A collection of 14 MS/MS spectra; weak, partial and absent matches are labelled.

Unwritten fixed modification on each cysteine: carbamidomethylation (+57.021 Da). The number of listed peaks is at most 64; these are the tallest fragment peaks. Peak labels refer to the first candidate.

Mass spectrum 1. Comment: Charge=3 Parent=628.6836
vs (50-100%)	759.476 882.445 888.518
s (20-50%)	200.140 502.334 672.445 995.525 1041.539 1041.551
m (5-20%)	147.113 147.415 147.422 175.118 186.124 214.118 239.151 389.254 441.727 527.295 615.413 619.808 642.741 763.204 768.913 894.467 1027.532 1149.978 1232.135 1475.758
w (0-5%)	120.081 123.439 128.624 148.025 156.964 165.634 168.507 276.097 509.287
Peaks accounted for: none made
Top candidate: unassigned

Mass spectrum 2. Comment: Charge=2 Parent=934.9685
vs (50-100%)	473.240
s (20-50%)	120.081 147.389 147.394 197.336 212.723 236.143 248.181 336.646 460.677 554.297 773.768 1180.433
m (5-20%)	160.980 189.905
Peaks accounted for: {"b4": 473.240}
Top candidate: STRQRNNPSLQNNPDK
ID confidence: very weak
Other contenders: none in contention

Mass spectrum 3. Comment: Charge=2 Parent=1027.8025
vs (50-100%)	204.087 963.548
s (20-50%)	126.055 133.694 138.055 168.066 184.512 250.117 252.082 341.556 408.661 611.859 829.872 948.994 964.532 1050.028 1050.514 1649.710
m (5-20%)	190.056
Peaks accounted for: none made
Top candidate: unidentified

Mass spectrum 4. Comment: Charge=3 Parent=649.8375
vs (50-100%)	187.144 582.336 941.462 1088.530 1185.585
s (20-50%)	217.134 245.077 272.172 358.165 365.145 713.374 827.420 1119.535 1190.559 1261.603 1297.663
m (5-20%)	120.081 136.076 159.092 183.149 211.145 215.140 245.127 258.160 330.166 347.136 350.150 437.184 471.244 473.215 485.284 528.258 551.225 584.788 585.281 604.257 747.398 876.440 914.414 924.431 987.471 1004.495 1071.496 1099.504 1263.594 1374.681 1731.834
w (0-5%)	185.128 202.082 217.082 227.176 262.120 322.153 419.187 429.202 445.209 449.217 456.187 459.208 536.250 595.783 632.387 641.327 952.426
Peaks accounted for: none made
Top candidate: unassigned

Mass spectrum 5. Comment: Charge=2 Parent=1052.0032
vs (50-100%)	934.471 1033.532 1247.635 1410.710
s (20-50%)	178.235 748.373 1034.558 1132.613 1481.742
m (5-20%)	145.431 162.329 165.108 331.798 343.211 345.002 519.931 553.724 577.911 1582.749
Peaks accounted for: none made
Top candidate: no peptide assigned

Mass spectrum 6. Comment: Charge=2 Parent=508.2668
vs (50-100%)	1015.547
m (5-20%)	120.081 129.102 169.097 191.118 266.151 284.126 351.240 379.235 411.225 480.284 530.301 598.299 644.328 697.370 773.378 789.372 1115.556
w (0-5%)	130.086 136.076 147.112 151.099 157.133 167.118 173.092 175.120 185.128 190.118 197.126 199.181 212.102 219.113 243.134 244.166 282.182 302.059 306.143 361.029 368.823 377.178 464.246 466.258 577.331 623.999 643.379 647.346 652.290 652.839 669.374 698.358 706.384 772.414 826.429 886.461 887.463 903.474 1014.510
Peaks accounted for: none made
Top candidate: not identified

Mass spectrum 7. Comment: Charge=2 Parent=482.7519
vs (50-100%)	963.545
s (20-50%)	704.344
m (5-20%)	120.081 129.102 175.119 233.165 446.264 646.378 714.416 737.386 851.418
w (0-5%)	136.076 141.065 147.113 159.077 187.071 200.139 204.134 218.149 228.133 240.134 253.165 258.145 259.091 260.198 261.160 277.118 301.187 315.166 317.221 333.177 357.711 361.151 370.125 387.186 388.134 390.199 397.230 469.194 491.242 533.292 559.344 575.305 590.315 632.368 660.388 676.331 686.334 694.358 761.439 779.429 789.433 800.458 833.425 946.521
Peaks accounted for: {"y1": 147.113, "y2": 218.149, "y3": 317.221, "y4": 446.264, "y5": 575.305, "y6": 704.344, "y7": 851.418, "b2": 261.160, "b3": 390.199, "y1-H2O": 129.102, "y2-H2O": 200.139, "y6-H2O": 686.334, "a2": 233.165, "int EEE-H2O": 370.125, "int EEE": 388.134, "immonium F": 120.081}
Top candidate: LFEEEVAK
ID confidence: very strong
Other contenders: none in contention
Mass error: -2.1 ppm | Matched intensity: 32% | Cleavages seen: 7 of 7 | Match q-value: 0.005 | Protein match: Phospholipase A-2-activating protein (LOC113502317, A0A7E5WG13) | Species: Trichoplusia ni

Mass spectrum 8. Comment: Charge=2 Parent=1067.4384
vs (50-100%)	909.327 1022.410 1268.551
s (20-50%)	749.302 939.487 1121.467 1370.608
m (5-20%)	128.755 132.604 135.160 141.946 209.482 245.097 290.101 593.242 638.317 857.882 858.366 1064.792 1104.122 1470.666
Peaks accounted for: none made
Top candidate: no peptide assigned

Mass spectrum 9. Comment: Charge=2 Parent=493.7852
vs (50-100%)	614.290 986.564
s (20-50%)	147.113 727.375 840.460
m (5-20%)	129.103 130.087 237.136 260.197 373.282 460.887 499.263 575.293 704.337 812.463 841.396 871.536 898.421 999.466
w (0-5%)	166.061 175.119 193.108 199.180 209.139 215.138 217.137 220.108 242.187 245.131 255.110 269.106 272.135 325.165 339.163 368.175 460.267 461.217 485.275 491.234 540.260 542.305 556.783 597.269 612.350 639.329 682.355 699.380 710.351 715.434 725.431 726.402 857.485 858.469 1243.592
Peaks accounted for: {"y1": 147.113, "y2": 260.197, "y3": 373.282, "y6": 715.434, "y7": 871.536, "b2": 272.135, "b4": 499.263, "b5": 614.290, "b6": 727.375, "b7": 840.460, "y1-H2O": 129.103, "y1-NH3": 130.087, "y2-H2O": 242.187, "b2-NH3": 255.110, "b5-NH3": 597.269, "b6-NH3": 710.351, "a6": 699.380, "a7": 812.463, "prec-NH3 2+": 485.275, "prec": 986.564}
Top candidate: DRLNDILK
ID confidence: moderate
Other contenders: RDINDLLK [very weak]

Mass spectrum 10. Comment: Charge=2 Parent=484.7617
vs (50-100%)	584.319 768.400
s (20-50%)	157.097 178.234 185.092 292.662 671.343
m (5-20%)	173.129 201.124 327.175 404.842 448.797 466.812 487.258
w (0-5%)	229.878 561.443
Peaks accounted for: {"y4": 487.258, "y5": 584.319, "y5 2+": 292.662, "y6": 671.343, "y7": 768.400, "b2": 201.124, "y6-H2O 2+": 327.175, "a2": 173.129, "int SP-CO": 157.097, "int SP": 185.092}
Top candidate: ISPSPTNPR
ID confidence: strong
Other contenders: none in contention
Mass error: +0.2 ppm | Matched intensity: 85% | Cleavages seen: 4 of 8 | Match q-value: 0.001 | Protein match: Arginine-glutamic acid dipeptide repeats protein (LOC113502148, A0A7E5WF69) | Species: Trichoplusia ni

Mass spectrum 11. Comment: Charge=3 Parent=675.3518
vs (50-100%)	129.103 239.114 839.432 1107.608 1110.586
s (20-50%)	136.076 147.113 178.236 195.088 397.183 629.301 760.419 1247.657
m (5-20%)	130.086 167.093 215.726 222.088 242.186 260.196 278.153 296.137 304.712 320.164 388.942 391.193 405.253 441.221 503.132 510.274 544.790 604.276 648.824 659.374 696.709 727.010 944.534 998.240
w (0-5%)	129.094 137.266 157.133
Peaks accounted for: none made
Top candidate: no confident match

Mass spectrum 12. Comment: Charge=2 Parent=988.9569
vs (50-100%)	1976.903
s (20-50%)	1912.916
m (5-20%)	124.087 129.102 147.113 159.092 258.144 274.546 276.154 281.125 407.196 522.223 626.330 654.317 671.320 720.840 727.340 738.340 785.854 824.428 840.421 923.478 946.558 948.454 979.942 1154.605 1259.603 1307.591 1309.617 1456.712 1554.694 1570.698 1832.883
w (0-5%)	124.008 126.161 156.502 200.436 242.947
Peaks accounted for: {"y1": 147.113, "y2": 276.154, "y13": 1570.698, "y13 2+": 785.854, "b3": 407.196, "y1-H2O": 129.102, "y2-H2O": 258.144, "prec-H2O 2+": 979.942, "prec": 1976.903, "immonium W": 159.092}
Top candidate: KDYSTAQLGYDWCIEK
ID confidence: weak
Other contenders: none in contention

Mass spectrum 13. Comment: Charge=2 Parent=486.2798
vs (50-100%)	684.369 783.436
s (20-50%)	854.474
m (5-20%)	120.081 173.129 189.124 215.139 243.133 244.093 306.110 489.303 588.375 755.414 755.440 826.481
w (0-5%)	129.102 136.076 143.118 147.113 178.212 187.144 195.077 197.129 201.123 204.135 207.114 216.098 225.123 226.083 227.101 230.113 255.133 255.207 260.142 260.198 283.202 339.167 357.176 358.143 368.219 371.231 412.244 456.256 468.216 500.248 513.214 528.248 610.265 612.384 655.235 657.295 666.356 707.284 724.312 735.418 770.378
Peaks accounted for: {"y2": 189.124, "b4": 456.256, "b6": 684.369, "b7": 783.436, "b8": 854.474, "b6-H2O": 666.356, "a7": 755.440, "a8": 826.481, "int RDLD": 500.248}
Top candidate: ALRDLDVAV
ID confidence: moderate
Other contenders: none in contention

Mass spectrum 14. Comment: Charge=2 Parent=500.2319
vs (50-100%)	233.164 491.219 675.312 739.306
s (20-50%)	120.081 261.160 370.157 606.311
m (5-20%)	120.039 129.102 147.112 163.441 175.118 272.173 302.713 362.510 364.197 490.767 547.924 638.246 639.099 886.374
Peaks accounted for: {"y1": 175.118, "y5": 491.219, "y7": 739.306, "y7 2+": 370.157, "y8": 886.374, "b2": 261.160, "y7-CH4SO": 675.312, "a2": 233.164, "immonium F": 120.081}
Top candidate: LFTM(ox)GSGDR
ID confidence: strong
Other contenders: none in contention
Mass error: +0.1 ppm | Matched intensity: 72% | Cleavages seen: 4 of 8 | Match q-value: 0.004 | Protein match: Ubiquitin conjugation factor E4 B (LOC113507644, A0A7E5X0Y2) | Species: Trichoplusia ni

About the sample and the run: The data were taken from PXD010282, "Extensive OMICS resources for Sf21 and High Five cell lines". Organisms in this study: Spodoptera frugiperda and Trichoplusia ni. Cleavage enzyme: trypsin. Fragments with a clear isotope pattern were recalculated as singly charged ions.